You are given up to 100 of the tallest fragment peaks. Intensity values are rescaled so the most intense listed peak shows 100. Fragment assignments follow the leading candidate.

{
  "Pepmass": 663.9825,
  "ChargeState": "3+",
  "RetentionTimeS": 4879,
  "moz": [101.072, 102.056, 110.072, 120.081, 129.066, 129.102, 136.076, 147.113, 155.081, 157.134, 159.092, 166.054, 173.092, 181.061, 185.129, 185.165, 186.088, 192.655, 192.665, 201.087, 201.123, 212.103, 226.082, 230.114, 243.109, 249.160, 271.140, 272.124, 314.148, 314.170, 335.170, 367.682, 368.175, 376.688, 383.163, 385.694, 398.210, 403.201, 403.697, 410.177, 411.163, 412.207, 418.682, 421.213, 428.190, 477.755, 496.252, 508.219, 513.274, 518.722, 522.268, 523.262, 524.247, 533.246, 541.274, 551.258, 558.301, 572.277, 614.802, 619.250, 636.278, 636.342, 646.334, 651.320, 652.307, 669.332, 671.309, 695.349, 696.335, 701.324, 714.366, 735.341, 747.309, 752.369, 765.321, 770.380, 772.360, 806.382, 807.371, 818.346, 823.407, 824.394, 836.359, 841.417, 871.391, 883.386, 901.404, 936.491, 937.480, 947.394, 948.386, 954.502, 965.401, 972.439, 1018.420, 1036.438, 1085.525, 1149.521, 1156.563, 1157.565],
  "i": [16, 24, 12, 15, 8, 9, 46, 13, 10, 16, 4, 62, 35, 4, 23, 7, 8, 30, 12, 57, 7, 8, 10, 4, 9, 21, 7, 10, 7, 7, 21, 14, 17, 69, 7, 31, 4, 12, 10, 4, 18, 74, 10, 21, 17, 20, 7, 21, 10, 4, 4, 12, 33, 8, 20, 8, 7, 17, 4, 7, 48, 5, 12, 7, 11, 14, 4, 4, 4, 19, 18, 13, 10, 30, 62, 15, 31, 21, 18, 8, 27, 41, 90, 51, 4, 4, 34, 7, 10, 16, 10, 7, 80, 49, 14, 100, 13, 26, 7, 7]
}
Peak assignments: {"101.072": "a1", "102.056": "E immonium", "155.081": "int(TA-H2O)", "157.134": "int(AI-CO)", "166.054": "y1", "173.092": "int(TA)", "185.129": "int(AI)", "186.088": "int(NA)", "201.087": "int(AE)", "212.103": "int(QT-H2O)", "226.082": "b2-NH3", "230.114": "int(QT)", "243.109": "b2", "272.124": "int(AEA)", "314.148": "b3", "314.170": "int(IAE)", "383.163": "y6^2", "410.177": "b4-H2O", "411.163": "b4-NH3", "418.682": "y7^2", "428.190": "b4", "508.219": "y4", "518.722": "y9^2", "523.262": "b5-H2O", "524.247": "b5-NH3", "541.274": "b5", "572.277": "y5-CH4SO", "619.250": "y5-NH3", "636.278": "y5", "651.320": "b6-H2O", "652.307": "b6-NH3", "669.332": "b6", "701.324": "y6-CH4SO", "747.309": "y6-H2O", "752.369": "b7-H2O", "765.321": "y6", "770.380": "b7", "772.360": "y7-CH4SO", "818.346": "y7-H2O", "823.407": "b8-H2O", "824.394": "b8-NH3", "836.359": "y7", "841.417": "b8", "901.404": "y8-CH4SO", "936.491": "b9-H2O", "937.480": "b9-NH3", "947.394": "y8-H2O", "954.502": "b9", "965.401": "y8", "972.439": "y9-CH4SO", "1018.420": "y9-H2O", "1036.438": "y9", "1085.525": "y10-CH4SO", "1149.521": "y10", "1156.563": "y11-CH4SO", "1157.565": "y11-CH4SO+i"}
Interpretation: QNANLQTAIAEAEQRGEM[Oxidation]
Confidence: 0.99
Monoisotopic mass: 1988.9222 Da
Matched intensity: 67%
Cleavages seen: 14 of 17
Precursor neutral mass: 1988.926 Da

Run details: Taxon: Homo sapiens. Experimental condition: material: saliva; clinical group: healthy; fraction: 1. Fragmented by HCD.